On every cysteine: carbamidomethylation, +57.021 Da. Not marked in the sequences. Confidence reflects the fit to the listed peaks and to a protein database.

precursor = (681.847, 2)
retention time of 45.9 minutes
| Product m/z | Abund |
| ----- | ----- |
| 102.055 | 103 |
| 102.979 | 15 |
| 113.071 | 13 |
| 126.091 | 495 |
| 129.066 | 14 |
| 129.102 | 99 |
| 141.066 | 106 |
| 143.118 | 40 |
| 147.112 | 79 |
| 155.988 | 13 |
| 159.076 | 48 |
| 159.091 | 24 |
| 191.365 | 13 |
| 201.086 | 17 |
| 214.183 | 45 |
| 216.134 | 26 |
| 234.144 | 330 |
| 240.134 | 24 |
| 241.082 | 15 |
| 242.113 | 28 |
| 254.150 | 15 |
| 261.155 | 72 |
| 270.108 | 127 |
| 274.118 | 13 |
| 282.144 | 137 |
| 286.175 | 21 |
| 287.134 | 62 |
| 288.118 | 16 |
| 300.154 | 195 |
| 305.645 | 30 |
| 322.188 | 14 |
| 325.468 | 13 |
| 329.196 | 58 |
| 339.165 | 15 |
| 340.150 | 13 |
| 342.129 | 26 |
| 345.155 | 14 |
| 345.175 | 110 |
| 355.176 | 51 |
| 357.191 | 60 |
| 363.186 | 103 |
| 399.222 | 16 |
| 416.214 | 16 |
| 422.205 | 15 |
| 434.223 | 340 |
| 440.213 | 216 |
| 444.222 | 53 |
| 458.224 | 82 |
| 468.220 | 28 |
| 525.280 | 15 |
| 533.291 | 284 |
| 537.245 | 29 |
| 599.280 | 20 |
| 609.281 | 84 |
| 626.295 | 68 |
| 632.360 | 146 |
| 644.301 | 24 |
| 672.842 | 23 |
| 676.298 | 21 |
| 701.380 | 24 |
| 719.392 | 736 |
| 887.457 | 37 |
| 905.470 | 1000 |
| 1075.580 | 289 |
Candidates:
- GTEK(ac)WSVVAESK (confidence 99%)
Modified residues: acetylation on K4 | Elemental formula: C60H95N15O21 | Protein match: Titin (Ttn, A2ASS6) | Observed mass: 1361.679 Da
Labelled peaks:
102.055  immonium E
126.091  immonium K(ac)-NH3
129.102  y(1)-H2O
141.066  b(2)-H2O
143.118  immonium K(ac)
147.112  y(1)
159.076  b(2)
159.091  immonium W
201.086  AE internal
216.134  y(2)-H2O
234.144  y(2)
270.108  b(3)-H2O
274.118  WS internal
282.144  EK(ac)-H2O internal
286.175  SVV internal
288.118  b(3)
300.154  EK(ac) internal
329.196  K(ac)W-CO internal
345.175  y(3)-H2O
357.191  K(ac)W internal
363.186  y(3)
399.222  VVAE internal
416.214  y(4)-H2O
434.223  y(4)
440.213  b(4)-H2O
444.222  K(ac)WS internal
458.224  b(4)
533.291  y(5)
626.295  b(5)-H2O
632.360  y(6)
644.301  b(5)
672.842  parent-H2O++
701.380  y(7)-H2O
719.392  y(7)
887.457  y(8)-H2O
905.470  y(8)
1075.580  y(9)

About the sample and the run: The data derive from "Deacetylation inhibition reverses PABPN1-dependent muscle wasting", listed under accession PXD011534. The origin of the sample is Mus musculus. Sample conditions: genotype: PABPN1 knockdown (shRNA); extract: acetyl-lysine peptide enrichment. Protease used: trypsin. Data were collected on Q Exactive.